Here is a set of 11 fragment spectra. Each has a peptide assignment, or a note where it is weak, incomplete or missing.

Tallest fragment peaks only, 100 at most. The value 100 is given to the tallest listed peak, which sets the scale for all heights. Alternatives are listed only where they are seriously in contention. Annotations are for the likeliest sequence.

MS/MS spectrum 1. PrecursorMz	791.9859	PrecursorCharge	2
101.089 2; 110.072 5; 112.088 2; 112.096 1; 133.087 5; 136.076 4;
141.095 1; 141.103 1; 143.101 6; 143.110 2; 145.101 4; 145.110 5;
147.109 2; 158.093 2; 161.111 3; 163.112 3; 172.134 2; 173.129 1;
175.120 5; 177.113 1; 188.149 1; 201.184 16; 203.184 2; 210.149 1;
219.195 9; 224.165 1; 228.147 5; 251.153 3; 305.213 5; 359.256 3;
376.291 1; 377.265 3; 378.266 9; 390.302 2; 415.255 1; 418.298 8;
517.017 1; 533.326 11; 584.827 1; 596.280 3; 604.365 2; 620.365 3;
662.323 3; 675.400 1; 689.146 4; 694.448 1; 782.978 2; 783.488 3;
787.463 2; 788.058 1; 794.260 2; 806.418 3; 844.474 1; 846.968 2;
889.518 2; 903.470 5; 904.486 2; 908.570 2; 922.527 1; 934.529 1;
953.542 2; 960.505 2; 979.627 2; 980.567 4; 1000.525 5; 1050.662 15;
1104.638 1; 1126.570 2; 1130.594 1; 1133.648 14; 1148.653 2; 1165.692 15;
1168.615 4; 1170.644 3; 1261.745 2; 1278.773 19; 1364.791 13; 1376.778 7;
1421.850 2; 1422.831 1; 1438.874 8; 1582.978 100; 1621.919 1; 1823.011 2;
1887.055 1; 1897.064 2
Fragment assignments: {"y1 +R": 175.120, "y3 +K(itraq8)S": 694.448, "y6 +ATL": 979.627, "y7 +A": 1050.662, "y8 +D": 1165.692, "b1 +(itraq8)-I": 418.298, "b2 +D": 533.326, "b3 +A": 604.365, "b4 +A": 675.400, "y1-NH3": 158.093, "y8-NH3": 1148.653, "a1": 390.302, "p-NH3 2+": 783.488, "p": 1582.978, "R-NH3 immonium": 112.088, "whole tag": 305.213}
Leading candidate: (itraq8)-IDAATLK(itraq8)SR (0.99)
Chemical formula: C55[13C]14H123N19[15N]2O20; Protein: Fibrinogen gamma chain (FGG, P02679); Position in protein: 105-113

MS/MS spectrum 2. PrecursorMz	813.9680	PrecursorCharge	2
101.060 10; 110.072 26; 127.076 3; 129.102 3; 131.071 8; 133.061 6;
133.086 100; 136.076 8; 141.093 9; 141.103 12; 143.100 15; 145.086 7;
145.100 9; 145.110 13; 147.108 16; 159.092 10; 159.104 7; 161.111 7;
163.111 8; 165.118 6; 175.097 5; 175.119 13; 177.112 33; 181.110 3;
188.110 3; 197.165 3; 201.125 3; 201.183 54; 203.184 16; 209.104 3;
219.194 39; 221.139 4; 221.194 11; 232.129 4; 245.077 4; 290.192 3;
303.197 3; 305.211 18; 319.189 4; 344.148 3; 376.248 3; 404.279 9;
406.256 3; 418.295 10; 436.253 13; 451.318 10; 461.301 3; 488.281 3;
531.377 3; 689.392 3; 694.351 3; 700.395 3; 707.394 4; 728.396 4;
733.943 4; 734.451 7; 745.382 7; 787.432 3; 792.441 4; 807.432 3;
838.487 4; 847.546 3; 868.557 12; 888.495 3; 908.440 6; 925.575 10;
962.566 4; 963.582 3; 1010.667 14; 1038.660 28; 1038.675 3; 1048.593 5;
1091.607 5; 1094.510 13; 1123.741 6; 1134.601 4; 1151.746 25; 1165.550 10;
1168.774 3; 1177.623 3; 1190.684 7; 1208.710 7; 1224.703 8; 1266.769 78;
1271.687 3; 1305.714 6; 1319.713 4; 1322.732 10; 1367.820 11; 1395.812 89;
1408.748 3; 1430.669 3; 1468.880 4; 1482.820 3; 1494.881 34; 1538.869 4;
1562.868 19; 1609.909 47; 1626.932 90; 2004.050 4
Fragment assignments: {"y1 +N": 133.061, "y2 +V": 232.129, "b1 +(itraq8)-M": 436.253, "b2 +K(itraq8)": 868.557, "b3 +G": 925.575, "b4 +L": 1038.660, "b5 +I": 1151.746, "b6 +D": 1266.769, "b7 +E": 1395.812, "b8 +V": 1494.881, "y3-NH3": 344.148, "a4": 1010.667, "a5": 1123.741, "a7": 1367.820, "p": 1626.932, "whole tag": 305.211}
Leading candidate: (itraq8)-MK(itraq8)GLIDEVN (0.99)
Chemical formula: C57[13C]14H123N17[15N]2O21S; Protein: Fibrinogen alpha chain (FGA, P02671); Position in protein: 70-78

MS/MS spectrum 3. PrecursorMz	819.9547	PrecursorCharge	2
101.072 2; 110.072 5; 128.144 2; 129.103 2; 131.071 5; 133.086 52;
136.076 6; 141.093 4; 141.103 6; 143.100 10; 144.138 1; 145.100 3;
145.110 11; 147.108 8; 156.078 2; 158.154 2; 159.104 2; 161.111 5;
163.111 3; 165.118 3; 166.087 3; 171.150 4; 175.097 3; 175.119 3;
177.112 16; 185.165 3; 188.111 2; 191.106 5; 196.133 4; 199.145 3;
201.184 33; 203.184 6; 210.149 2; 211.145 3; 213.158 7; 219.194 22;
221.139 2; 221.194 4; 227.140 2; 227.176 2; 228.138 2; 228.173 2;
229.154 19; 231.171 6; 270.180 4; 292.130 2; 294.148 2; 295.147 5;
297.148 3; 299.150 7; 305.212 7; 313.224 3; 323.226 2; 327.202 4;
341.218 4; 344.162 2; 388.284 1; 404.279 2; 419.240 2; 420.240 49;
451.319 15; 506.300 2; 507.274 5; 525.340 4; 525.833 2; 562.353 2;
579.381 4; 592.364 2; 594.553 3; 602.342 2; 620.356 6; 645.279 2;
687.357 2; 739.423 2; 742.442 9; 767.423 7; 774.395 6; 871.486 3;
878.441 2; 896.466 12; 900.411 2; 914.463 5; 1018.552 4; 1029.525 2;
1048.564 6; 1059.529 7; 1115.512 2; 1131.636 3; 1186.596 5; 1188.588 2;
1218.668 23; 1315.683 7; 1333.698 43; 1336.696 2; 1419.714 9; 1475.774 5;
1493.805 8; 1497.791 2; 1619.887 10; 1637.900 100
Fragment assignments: {"y1 +K(itraq8)": 451.319, "y2 +Q": 579.381, "y3 +Y": 742.442, "y4 +E": 871.486, "y5 +F": 1018.552, "y6 +L": 1131.636, "y7 +S": 1218.668, "b1 +(itraq8)-N(deam)": 420.240, "b2 +S": 507.274, "b3 +L": 620.356, "b4 +F": 767.423, "b5 +E": 896.466, "b6 +Y": 1059.529, "y2-NH3": 562.353, "b3-H2O": 602.342, "a3": 592.364, "p": 1637.900, "Q immonium": 101.072, "Y immonium": 136.076, "whole tag": 305.212}
Leading candidate: (itraq8)-N(deam)SLFEYQK(itraq8) picked at isotope +1 (0.90)
Chemical formula: C61[13C]14H116N16[15N]2O22; Protein: Fibrinogen alpha chain (FGA, P02671); Position in protein: 90-97

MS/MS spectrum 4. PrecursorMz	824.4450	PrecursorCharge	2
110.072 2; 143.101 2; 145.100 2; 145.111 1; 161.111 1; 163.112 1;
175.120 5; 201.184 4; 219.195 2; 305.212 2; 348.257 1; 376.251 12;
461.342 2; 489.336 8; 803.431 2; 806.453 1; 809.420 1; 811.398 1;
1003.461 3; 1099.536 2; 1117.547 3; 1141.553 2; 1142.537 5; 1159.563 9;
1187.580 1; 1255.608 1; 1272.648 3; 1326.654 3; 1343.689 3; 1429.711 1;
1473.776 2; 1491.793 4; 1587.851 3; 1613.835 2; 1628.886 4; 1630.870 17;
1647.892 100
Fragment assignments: {"y1 +R": 175.120, "y10": 1159.563, "y11 +L": 1272.648, "b1 +(itraq8)-A": 376.251, "b2 +L": 489.336, "b11": 1473.776, "y10-H2O": 1141.553, "y10-NH3": 1142.537, "a1": 348.257, "a2": 461.342, "p": 1647.892, "H immonium": 110.072, "whole tag": 305.212}
Leading candidate: (itraq8)-ALPAHSYSGRER (0.65)

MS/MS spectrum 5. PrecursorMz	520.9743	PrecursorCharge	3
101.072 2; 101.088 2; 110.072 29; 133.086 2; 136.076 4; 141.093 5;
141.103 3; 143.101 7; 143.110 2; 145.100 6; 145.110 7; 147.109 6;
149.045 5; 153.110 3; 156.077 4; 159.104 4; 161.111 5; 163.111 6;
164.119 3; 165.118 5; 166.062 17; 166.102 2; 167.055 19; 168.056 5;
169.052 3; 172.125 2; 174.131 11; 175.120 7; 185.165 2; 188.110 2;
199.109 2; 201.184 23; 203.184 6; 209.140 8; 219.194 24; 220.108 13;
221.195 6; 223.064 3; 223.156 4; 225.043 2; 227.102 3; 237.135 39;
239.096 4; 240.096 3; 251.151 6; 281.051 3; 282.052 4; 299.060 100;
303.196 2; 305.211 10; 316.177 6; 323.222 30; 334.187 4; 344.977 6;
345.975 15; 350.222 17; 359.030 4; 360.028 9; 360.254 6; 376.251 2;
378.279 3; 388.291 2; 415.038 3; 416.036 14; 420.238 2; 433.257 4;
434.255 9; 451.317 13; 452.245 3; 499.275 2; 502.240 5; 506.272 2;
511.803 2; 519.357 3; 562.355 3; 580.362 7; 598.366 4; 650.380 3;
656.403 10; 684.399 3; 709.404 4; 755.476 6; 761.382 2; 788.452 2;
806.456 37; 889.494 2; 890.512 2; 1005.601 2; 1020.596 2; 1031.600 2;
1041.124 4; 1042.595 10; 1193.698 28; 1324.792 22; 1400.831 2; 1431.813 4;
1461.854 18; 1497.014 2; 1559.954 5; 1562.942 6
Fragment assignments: {"y1 +K(itraq8)": 451.317, "y2 +E": 580.362, "y3 +E": 709.404, "y4 +P": 806.456, "y6 +LT": 1020.596, "b4": 755.476, "y2-H2O": 562.355, "y4-H2O": 788.452, "y5-H2O": 889.494, "H immonium": 110.072, "whole tag": 305.211}
Leading candidate: (itraq8)-VHLTPEEK(itraq8) (0.80)

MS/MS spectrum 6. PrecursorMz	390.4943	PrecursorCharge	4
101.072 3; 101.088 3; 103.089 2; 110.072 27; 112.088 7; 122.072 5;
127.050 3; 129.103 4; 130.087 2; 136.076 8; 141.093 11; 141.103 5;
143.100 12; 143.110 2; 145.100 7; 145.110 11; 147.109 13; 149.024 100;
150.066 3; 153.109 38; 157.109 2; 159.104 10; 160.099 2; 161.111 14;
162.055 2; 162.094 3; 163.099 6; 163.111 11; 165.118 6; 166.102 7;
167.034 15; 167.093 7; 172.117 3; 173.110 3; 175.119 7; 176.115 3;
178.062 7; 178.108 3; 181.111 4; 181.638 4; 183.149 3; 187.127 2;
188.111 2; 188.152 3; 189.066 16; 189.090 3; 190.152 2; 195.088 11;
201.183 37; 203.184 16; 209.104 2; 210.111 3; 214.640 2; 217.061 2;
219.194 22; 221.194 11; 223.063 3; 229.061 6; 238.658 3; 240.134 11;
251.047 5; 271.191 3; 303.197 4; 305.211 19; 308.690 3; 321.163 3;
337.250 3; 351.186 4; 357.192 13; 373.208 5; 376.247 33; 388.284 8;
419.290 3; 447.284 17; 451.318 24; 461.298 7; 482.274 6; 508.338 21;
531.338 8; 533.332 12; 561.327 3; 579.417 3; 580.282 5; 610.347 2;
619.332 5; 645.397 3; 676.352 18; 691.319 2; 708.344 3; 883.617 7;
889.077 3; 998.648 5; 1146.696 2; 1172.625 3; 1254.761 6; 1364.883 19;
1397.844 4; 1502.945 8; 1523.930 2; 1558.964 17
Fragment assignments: {"y1 +K(itraq8)": 451.318, "y2 +K(itraq8)": 883.617, "y3 +D": 998.648, "y6 +RPL": 1364.883, "b2 +GH": 195.088, "b3 +R": 351.186, "b5 +PL": 561.327, "b6 +D": 676.352, "a2": 167.093, "a5": 533.332, "p": 1558.964, "H immonium": 110.072, "R-NH3 immonium": 112.088, "whole tag": 305.211}
Leading candidate: GHRPLDK(itraq8)K(itraq8) (0.65)

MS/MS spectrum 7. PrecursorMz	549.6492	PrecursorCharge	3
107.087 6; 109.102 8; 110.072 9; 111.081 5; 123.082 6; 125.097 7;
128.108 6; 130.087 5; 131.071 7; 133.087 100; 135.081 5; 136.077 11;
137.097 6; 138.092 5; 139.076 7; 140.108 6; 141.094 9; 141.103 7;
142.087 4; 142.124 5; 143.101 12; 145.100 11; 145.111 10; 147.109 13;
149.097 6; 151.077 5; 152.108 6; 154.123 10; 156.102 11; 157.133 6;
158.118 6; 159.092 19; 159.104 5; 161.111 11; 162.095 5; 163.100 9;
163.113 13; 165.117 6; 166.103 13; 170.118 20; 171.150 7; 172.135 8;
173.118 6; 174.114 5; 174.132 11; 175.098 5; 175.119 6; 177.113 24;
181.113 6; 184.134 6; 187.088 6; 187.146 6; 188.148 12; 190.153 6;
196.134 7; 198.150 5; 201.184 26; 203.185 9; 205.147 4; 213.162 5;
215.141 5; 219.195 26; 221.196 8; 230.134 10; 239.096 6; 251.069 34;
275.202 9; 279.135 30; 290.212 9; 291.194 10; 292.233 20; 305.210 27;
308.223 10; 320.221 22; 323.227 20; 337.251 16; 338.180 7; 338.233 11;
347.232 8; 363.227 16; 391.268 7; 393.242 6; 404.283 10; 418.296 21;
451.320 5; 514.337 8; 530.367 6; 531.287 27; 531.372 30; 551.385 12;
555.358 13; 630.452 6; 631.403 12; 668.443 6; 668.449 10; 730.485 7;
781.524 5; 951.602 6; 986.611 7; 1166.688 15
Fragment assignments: {"y2 +PY": 279.135, "b1 +(itraq8)-I": 418.296, "b2 +H": 555.358, "b3 +L": 668.443, "b4 +I": 781.524, "b4 2+": 391.268, "b6-H2O": 951.602, "b8-H2O": 1166.688, "H immonium": 110.072, "Y immonium": 136.077}
Leading candidate: (itraq8)-IHLISTQSAIPY (0.50)

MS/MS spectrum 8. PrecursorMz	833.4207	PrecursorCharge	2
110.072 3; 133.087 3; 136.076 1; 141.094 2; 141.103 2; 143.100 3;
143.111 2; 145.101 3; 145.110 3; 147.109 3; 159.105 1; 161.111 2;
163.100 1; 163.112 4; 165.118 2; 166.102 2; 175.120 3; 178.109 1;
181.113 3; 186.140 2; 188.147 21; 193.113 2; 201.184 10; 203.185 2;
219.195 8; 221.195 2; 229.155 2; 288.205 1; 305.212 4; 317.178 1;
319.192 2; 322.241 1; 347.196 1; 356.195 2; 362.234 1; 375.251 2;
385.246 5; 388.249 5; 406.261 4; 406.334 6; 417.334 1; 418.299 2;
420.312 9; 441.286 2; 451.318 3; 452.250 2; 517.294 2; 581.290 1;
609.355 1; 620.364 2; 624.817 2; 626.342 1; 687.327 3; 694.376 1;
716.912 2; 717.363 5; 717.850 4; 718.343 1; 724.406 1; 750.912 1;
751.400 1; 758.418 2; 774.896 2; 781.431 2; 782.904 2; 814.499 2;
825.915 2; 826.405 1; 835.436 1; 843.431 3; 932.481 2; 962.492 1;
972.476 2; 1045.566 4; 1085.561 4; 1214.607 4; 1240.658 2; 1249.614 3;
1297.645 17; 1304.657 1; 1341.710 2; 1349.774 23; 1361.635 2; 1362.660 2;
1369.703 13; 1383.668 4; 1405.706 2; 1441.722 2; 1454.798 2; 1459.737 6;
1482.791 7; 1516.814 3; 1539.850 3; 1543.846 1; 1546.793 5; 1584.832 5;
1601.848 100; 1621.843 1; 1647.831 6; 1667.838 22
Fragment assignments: {"y7": 687.327, "y8 +R": 843.431, "y9 +E": 972.476, "y10 +L": 1085.561, "y11 +E": 1214.607, "b1 +(itraq8)-M(ox)": 452.250, "b2 +E": 581.290, "b3 +L": 694.376, "b9": 1304.657, "b10 2+ +E": 717.363, "b11 +I": 1546.793, "y8-NH3": 826.405, "b2-CH4SO": 517.294, "b5-NH3": 962.492, "b9-CH4SO": 1240.658, "b10-CH4SO": 1369.703, "b11-CH4SO": 1482.791, "whole tag": 305.212}
Leading candidate: (itraq8)-M(ox)ELERPGGNEIT (0.90)
Chemical formula: C62[13C]7H116N19[15N]O25S; Protein: Fibrinogen alpha chain (FGA, P02671); Position in protein: 259-270

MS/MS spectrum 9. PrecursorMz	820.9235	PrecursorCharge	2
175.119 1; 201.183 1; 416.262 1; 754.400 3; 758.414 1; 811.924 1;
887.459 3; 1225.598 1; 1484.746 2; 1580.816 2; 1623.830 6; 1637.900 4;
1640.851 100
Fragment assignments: {"y1 +R": 175.119, "y4 +ALG": 416.262, "y8": 758.414, "y9 +E": 887.459, "b4": 754.400, "b9": 1225.598, "p-H2O 2+": 811.924, "p": 1640.851}
Leading candidate: (itraq8)-VNVDEVGGEALGR + a sodium ion in place of a proton (+21.982 Da) (site open) (0.40)

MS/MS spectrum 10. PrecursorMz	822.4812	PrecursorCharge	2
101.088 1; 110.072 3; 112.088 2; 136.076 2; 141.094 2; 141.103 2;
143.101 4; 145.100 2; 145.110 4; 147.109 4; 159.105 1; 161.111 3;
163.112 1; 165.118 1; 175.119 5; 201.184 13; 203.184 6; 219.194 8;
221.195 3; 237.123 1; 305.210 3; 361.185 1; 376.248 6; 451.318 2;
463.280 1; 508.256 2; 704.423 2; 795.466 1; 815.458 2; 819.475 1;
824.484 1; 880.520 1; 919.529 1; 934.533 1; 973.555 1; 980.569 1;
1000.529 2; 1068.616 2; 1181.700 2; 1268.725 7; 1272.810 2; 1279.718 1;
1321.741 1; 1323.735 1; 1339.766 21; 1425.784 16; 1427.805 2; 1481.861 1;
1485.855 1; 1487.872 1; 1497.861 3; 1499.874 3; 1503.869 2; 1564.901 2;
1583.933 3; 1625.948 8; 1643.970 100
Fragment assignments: {"y1 +R": 175.119, "y3 +GE": 361.185, "y4 +F": 508.256, "y6 +QK(itraq8)": 1068.616, "y7 +L": 1181.700, "y8 +S": 1268.725, "b1 +(itraq8)-A": 376.248, "b2 +S": 463.280, "b4 +LQ": 704.423, "p": 1643.970, "R-NH3 immonium": 112.088}
Leading candidate: (itraq8)-ASLQK(itraq8)FGER (0.75) or (itraq8)-ASIQK(itraq8)FGER (0.15)
The sequence fits with Ile and with Leu.

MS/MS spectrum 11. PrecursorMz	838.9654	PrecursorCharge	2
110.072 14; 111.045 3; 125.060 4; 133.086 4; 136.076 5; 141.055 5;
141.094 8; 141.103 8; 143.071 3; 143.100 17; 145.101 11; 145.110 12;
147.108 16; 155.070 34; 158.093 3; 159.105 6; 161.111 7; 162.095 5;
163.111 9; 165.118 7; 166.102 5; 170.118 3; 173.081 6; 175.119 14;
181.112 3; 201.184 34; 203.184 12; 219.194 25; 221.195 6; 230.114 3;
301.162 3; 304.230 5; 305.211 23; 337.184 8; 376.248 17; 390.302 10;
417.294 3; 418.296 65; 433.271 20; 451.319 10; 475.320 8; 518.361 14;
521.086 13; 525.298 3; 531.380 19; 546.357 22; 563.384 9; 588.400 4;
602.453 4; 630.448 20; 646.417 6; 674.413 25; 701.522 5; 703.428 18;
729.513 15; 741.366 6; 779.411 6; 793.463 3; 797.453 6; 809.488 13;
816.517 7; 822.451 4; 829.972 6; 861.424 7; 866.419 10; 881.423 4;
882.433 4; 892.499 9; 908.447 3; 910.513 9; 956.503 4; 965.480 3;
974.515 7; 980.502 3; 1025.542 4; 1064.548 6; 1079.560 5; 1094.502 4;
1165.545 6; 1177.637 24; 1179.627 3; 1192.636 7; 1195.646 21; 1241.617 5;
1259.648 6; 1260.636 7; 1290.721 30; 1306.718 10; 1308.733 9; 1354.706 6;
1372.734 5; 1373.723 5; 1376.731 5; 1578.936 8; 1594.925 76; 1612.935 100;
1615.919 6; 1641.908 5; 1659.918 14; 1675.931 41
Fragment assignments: {"y1 +R": 175.119, "y7": 861.424, "y8 +L": 974.515, "y11 +GLD": 1259.648, "b1 +(itraq8)-I": 418.296, "b2 +G": 475.320, "b3 +L": 588.400, "b4 +D": 703.428, "b5 +L": 816.517, "y1-NH3": 158.093, "y8-CH4SO": 910.513, "y9-CH4SO": 1025.542, "y11-CH4SO": 1195.646, "y11-H2O": 1241.617, "a1": 390.302, "p-H2O 2+": 829.972, "whole tag": 305.211}
Leading candidate: (itraq8)-IGLDLP(ox)ALNM(ox)QR (0.35)

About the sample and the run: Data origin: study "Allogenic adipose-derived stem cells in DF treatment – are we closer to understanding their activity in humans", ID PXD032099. Source species: Homo sapiens. Cleaved with trypsin. The peptides were measured on Q Exactive. Fragment peaks have been charge-reduced to 1+ wherever their charge could be determined.